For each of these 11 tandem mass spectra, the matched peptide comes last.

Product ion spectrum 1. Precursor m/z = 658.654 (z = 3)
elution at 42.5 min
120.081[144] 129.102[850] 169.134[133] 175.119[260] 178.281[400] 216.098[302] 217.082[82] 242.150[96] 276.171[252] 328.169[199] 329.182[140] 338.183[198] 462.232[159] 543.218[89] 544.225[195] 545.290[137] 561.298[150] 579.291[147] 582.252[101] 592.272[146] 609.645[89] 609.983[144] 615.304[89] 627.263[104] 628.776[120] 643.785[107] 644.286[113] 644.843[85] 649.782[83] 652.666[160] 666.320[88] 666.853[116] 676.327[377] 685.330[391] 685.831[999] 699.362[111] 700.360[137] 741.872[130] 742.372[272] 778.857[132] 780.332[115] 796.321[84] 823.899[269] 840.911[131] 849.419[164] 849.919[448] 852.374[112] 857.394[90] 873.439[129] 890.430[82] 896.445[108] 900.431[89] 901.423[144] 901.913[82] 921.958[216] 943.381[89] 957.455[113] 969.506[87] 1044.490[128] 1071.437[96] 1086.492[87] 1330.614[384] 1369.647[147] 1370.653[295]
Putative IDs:
1. MPVSTKPVEDDVDVASER [99%]
Modified residues: none
Calculated mass: 1972.9412 Da
Bonds covered: 10 of 17
Ion assignments: 175.119 = y1, 328.169 = b3, 462.232 = y4, 561.298 = y5, 676.327 = y6, 823.899 = y15++, 873.439 = y16++, 890.430 = y8, 900.431 = b17++, 921.958 = y17++, 969.506 = b9, 1330.614 = y12

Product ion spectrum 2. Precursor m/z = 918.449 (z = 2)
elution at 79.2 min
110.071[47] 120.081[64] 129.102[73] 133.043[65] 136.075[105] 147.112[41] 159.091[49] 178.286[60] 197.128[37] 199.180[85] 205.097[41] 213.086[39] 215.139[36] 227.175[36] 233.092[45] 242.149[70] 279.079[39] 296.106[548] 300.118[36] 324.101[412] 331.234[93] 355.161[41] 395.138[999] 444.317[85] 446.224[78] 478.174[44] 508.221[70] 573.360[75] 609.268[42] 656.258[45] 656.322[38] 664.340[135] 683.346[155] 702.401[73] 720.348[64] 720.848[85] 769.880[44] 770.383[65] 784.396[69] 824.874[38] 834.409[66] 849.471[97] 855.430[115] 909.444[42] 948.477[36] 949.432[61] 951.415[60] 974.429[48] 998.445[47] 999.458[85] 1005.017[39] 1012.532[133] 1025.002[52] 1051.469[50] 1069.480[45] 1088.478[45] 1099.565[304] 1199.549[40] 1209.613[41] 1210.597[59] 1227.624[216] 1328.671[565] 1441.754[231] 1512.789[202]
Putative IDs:
1. C[+57.0215]YALTQSYFEEIALK [99%]
Modified residues: carbamidomethylation on C1
Calculated mass: 1834.8811 Da
Bonds covered: 12 of 14
Ion assignments: 120.081 = F immonium, 129.102 = y1-H2O, 133.043 = a1, 136.075 = Y immonium, 147.112 = y1, 197.128 = internal LT-H2O, 215.139 = internal LT, 296.106 = a2, 324.101 = b2, 331.234 = y3, 395.138 = b3, 444.317 = y4, 508.221 = b4, 573.360 = y5, 609.268 = b5, 656.322 = y11-NH3++, 702.401 = y6, 849.471 = y7, 909.444 = parent-H2O++, 1012.532 = y8, 1099.565 = y9, 1209.613 = y10-H2O, 1210.597 = y10-NH3, 1227.624 = y10, 1328.671 = y11, 1441.754 = y12, 1512.789 = y13

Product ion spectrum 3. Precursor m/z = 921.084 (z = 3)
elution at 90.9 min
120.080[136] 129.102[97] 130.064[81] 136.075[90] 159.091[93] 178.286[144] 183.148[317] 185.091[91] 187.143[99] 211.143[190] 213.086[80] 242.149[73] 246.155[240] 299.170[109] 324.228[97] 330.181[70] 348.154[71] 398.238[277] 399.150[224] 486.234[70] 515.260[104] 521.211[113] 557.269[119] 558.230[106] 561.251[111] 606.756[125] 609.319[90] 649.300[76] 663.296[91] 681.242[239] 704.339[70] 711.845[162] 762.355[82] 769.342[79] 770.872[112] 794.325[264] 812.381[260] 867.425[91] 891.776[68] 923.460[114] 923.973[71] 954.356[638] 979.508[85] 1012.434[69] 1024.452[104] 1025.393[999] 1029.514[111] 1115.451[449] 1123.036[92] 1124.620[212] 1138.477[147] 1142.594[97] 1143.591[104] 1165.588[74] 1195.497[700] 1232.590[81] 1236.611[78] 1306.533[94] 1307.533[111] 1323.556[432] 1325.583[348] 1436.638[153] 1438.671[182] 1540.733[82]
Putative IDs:
1. TLWAHC[+57.0215]WC[+57.0215]PLLQGIAC[+57.0215]LC[+57.0215]C[+57.0215]DAR [99%]
Modified residues: carbamidomethylation on C6, carbamidomethylation on C8, carbamidomethylation on C16, carbamidomethylation on C18 and carbamidomethylation on C19
Calculated mass: 2760.2215 Da
Bonds covered: 13 of 21
Ion assignments: 159.091 = W immonium, 183.148 = internal PL-CO, 187.143 = a2, 211.143 = internal PL, 242.149 = internal LQ, 246.155 = y2, 299.170 = internal LQG, 324.228 = internal PLL, 521.211 = y4, 558.230 = b8++, 606.756 = b9++, 663.296 = b10++, 681.242 = y5, 769.342 = b6, 794.325 = y6, 812.381 = b13++, 954.356 = y7, 1025.393 = y8, 1115.451 = b8, 1138.477 = y9, 1195.497 = y10, 1306.533 = y11-NH3, 1307.533 = y11-NH3 13C, 1323.556 = y11, 1325.583 = b10, 1436.638 = y12, 1438.671 = b11

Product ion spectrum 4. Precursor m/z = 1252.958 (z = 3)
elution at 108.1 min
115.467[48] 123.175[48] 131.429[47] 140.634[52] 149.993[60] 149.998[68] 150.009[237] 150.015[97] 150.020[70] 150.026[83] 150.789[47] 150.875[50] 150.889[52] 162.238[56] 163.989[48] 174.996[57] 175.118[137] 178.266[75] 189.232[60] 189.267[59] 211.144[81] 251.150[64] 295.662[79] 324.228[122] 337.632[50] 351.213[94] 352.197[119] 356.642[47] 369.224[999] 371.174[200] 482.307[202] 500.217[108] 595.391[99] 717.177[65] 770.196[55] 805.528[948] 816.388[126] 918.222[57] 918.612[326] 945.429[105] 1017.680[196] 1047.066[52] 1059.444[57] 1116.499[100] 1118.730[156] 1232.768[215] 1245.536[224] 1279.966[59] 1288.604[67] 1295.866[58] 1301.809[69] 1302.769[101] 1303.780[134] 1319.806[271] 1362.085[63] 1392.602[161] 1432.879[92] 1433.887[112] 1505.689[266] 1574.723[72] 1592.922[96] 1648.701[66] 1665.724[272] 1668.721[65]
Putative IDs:
1. LHTSYDVENGEFLC[+57.0215]PLC[+57.0215]EC[+57.0215]LSNTVIPLLLPPR [99%]
Modified residues: carbamidomethylation on C14, carbamidomethylation on C17 and carbamidomethylation on C19
Calculated mass: 3755.8361 Da
Bonds covered: 21 of 31
Ion assignments: 175.118 = y1, 211.144 = internal PL, 251.150 = b2, 324.228 = internal IPL, 351.213 = y3-H2O, 352.197 = b3, 369.224 = y3, 371.174 = internal LC[+57.0215]P, 482.307 = y4, 500.217 = internal PLC[+57.0215]E, 595.391 = y5, 805.528 = y7, 816.388 = b7, 918.612 = y8, 945.429 = b8, 1017.680 = y9, 1116.499 = b10, 1118.730 = y10, 1232.768 = y11, 1245.536 = b11, 1302.769 = y12-NH3, 1303.780 = y12-NH3 13C, 1319.806 = y12, 1362.085 = b23-NH3++, 1392.602 = b12, 1432.879 = y13, 1433.887 = y13 13C, 1505.689 = b13, 1592.922 = y14, 1648.701 = b14-NH3, 1665.724 = b14

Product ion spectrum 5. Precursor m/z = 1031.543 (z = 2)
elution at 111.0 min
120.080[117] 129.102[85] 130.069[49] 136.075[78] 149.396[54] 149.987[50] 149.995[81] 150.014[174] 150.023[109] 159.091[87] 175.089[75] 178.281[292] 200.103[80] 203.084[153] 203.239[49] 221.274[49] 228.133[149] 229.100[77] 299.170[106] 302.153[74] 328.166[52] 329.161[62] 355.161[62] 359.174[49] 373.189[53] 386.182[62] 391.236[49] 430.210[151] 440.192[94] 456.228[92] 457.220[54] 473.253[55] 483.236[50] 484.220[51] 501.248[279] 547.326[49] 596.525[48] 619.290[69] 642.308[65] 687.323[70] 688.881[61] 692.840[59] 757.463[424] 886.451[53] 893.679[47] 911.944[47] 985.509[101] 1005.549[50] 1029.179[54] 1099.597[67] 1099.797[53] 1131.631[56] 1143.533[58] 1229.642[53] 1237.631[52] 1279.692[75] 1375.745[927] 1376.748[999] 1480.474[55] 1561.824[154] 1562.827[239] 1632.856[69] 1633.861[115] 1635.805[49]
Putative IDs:
1. AMVQAWPFTC[+57.0215]LPLGVLMK [99%]
Modified residues: carbamidomethylation on C10
Calculated mass: 2061.0614 Da
Bonds covered: 9 of 17
Ion assignments: 120.080 = F immonium, 129.102 = y1-H2O, 159.091 = W immonium, 175.089 = a2, 203.084 = b2, 299.170 = internal VQA, 302.153 = b3, 359.174 = internal MVQ, 386.182 = internal QAW, 391.236 = y3, 430.210 = b4, 473.253 = a5, 483.236 = b5-H2O, 484.220 = b5-NH3, 501.248 = b5, 547.326 = y5, 619.290 = internal PFTC[+57.0215]L, 687.323 = b6, 757.463 = y7, 1131.631 = y10, 1375.745 = y12, 1376.748 = y12 13C, 1561.824 = y13, 1562.827 = y13 13C, 1632.856 = y14, 1633.861 = y14 13C

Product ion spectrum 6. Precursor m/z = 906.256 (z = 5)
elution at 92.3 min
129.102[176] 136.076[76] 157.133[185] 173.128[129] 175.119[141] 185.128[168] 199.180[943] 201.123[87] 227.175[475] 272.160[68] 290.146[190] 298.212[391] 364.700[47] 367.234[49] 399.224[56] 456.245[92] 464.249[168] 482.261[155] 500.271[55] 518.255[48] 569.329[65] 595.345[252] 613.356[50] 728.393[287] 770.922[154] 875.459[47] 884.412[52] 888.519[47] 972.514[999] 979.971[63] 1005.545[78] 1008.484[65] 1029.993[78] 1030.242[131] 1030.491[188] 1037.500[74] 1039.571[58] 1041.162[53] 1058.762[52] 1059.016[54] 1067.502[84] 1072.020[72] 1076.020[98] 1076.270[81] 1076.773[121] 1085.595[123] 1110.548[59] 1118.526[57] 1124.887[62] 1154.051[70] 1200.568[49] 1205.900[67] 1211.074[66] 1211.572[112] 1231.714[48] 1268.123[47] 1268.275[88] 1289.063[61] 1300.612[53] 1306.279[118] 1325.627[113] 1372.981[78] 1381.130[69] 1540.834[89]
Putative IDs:
1. LIALSIDSVEDHLAWSKDINAYNC[+57.0215]EEPTEKLPFPIIDDR [90%]
Modified residues: carbamidomethylation on C24
Calculated mass: 4526.2315 Da
Bonds covered: 18 of 38
Ion assignments: 136.076 = Y immonium, 157.133 = internal IA-CO, 173.128 = internal LS-CO, 175.119 = y1, 185.128 = internal IA, 199.180 = a2, 201.123 = internal LS, 227.175 = b2, 272.160 = internal ALS, 290.146 = y2, 298.212 = b3, 364.700 = y6++, 456.245 = internal PTEK, 518.255 = y4, 569.329 = internal PTEKL, 728.393 = y6, 770.922 = y13++, 875.459 = y7, 972.514 = y8, 979.971 = y16++, 1041.162 = y26+++, 1085.595 = y9, 1118.526 = y18++, 1154.051 = y19++, 1205.900 = y30+++, 1211.074 = y20++, 1211.572 = y20++ 13C, 1306.279 = y33+++, 1372.981 = y35+++, 1540.834 = y13

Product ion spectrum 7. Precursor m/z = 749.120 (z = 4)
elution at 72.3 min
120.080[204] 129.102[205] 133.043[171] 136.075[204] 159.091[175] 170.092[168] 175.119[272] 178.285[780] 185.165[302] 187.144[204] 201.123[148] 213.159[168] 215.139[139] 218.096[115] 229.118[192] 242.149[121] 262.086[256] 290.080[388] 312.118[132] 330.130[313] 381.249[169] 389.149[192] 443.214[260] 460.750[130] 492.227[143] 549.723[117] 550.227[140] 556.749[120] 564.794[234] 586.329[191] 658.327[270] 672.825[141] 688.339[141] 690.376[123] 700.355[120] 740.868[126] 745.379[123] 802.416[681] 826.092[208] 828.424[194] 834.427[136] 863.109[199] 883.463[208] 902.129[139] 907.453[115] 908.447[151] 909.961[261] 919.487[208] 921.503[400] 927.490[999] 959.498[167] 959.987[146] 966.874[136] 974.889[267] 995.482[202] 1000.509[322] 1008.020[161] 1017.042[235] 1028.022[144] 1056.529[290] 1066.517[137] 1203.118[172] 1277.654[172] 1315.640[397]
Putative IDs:
1. C[+57.0215]EVEAPGPVHVYWLLDGAPVQDTERR [90%]
Modified residues: carbamidomethylation on C1
Calculated mass: 2992.4501 Da
Bonds covered: 11 of 25
Ion assignments: 133.043 = a1, 136.075 = Y immonium, 159.091 = W immonium, 175.119 = y1, 262.086 = a2, 290.080 = b2, 389.149 = b3, 564.794 = y10++, 658.327 = y5-H2O, 802.416 = y21+++, 826.092 = y22+++, 828.424 = y14++, 902.129 = y24+++, 909.961 = y15++, 959.498 = y16++, 1000.509 = y8, 1028.022 = y17++, 1203.118 = y21++

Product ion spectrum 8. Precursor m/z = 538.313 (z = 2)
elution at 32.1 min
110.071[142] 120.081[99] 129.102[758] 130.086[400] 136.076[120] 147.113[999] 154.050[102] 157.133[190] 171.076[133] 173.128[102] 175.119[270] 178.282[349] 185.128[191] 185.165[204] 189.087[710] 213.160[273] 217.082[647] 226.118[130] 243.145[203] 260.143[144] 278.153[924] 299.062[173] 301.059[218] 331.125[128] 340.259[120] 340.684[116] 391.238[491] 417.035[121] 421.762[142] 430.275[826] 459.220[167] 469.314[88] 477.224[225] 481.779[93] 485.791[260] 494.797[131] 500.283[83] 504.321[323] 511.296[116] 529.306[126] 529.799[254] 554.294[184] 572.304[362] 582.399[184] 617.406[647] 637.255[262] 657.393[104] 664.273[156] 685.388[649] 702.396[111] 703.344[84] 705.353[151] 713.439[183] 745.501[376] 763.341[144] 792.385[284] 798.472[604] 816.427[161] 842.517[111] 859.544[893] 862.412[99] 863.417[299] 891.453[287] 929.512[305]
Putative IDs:
1. SENKLILMK [99%]
Modified residues: none
Calculated mass: 1074.6107 Da
Bonds covered: 8 of 8
Ion assignments: 129.102 = y1-H2O, 130.086 = y1-NH3, 147.113 = y1, 189.087 = a2, 217.082 = b2, 243.145 = internal NK, 260.143 = y2-H2O, 278.153 = y2, 331.125 = b3, 340.259 = internal LIL, 391.238 = y3, 421.762 = y7-NH3++, 430.275 = y7++, 459.220 = b4, 469.314 = internal NKLI, 485.791 = y8-H2O++, 494.797 = y8++, 504.321 = y4, 529.306 = parent-H2O++, 529.799 = parent-NH3++, 554.294 = b5-H2O, 572.304 = b5, 617.406 = y5, 657.393 = a6, 685.388 = b6, 745.501 = y6, 798.472 = b7, 842.517 = y7-NH3, 859.544 = y7, 929.512 = b8

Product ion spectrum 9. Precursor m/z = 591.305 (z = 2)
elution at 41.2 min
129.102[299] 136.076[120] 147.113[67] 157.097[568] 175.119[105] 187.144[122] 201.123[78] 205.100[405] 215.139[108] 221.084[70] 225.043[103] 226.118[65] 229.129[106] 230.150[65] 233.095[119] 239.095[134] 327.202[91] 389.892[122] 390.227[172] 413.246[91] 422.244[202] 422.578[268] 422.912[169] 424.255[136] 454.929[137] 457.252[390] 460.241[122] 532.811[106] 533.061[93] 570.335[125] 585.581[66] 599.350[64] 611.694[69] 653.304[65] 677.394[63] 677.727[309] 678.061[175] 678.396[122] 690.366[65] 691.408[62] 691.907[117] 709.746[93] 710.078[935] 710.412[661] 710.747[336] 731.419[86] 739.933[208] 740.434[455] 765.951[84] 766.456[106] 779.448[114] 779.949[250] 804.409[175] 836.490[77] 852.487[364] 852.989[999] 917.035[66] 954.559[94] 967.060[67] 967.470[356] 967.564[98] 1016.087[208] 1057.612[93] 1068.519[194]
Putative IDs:
1. ITYNEDVLSK [90%]
Modified residues: none
Calculated mass: 1180.5976 Da
Bonds covered: 5 of 9
Ion assignments: 129.102 = y1-H2O, 136.076 = Y immonium, 147.113 = y1, 187.144 = a2, 215.139 = b2, 690.366 = y6, 804.409 = y7, 967.470 = y8, 1068.519 = y9

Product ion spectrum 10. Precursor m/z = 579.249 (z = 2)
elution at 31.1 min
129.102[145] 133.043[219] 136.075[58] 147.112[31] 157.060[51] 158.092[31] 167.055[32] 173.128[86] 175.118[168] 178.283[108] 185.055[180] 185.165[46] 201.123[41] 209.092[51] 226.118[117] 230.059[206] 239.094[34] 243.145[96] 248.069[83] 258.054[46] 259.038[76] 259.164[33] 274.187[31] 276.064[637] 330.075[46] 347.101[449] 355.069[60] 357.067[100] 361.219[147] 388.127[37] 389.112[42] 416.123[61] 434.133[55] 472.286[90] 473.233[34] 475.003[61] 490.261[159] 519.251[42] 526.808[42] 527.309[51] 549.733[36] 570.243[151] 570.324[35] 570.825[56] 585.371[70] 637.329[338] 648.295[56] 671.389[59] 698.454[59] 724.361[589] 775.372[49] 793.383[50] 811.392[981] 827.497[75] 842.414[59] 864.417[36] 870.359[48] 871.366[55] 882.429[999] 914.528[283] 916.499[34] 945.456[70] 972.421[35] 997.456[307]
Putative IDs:
1. C[+57.0215]DASSFESVR [99%]
Modified residues: carbamidomethylation on C1
Calculated mass: 1156.4819 Da
Bonds covered: 9 of 9
Ion assignments: 133.043 = a1, 158.092 = y1-NH3, 175.118 = y1, 248.069 = a2, 258.054 = b2-H2O, 274.187 = y2, 276.064 = b2, 347.101 = b3, 361.219 = y3, 416.123 = b4-H2O, 434.133 = b4, 473.233 = y4-NH3, 490.261 = y4, 570.243 = parent-H2O++, 637.329 = y5, 724.361 = y6, 793.383 = y7-H2O, 811.392 = y7, 864.417 = y8-H2O, 882.429 = y8, 997.456 = y9

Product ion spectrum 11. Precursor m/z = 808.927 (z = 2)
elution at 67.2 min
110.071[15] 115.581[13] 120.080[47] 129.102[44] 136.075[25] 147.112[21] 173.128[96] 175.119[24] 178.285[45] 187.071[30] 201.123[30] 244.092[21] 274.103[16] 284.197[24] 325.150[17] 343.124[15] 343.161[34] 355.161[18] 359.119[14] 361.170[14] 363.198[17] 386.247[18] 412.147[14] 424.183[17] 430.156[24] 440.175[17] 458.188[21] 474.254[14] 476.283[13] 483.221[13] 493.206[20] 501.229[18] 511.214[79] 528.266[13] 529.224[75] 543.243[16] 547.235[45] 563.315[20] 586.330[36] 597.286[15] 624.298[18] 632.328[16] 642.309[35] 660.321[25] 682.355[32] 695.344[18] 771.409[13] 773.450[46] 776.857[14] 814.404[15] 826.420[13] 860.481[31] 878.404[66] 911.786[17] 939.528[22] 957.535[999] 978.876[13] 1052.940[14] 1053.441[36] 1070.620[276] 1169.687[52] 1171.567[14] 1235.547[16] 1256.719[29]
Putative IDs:
1. ADSSSVLPSPLSISTR [99%]
Modified residues: none
Calculated mass: 1615.8417 Da
Bonds covered: 12 of 15
Ion assignments: 173.128 = internal LS-CO, 175.119 = y1, 187.071 = b2, 201.123 = internal LS, 274.103 = b3, 343.124 = b4-H2O, 361.170 = internal SSSV, 363.198 = y3, 430.156 = b5-H2O, 476.283 = y4, 529.224 = b6-H2O, 547.235 = b6, 563.315 = y5, 632.328 = a7, 642.309 = b7-H2O, 660.321 = b7, 773.450 = y7, 860.481 = y8, 939.528 = y9-H2O, 957.535 = y9, 1070.620 = y10, 1169.687 = y11, 1256.719 = y12

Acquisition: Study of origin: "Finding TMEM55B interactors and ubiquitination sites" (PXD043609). Source species: Homo sapiens. Digest: trypsin. Instrument = Orbitrap Fusion Lumos; fragmentation = HCD.